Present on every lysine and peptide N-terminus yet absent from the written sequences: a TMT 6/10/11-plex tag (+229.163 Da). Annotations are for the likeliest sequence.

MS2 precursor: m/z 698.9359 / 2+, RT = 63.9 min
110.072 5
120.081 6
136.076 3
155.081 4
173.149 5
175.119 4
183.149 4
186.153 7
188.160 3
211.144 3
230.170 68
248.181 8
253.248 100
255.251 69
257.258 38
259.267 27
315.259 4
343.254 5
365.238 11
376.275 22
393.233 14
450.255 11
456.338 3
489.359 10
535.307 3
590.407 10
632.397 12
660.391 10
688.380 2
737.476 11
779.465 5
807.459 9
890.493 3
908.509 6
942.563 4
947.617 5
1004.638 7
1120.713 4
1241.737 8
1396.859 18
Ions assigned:
376.28: y1
489.36: y2
590.41: y3
737.48: y4
947.62: y6
1004.64: y7
393.23: b1
450.26: b2
660.39: b4
807.46: b5
908.51: b6
890.49: b6-H2O
365.24: a1
632.40: a4
779.47: a5
1396.86: precursor
120.08: imm F
136.08: imm Y
230.17: cleaved tag
First choice: YGPIFTIK (near certain)
Chemical formula: C63[13C]8H111N11[15N]2O15
Share of listed intensity explained: 44%
Cleavages seen: 6 of 7
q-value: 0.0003

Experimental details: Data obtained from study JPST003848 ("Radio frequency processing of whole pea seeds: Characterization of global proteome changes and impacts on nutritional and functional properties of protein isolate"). Sample organism: Lathyrus oleraceus subsp. oleraceus. Conditions of this sample: material: seed protein isolate. The protease here was trypsin. Mass spectrometer used: Q Exactive.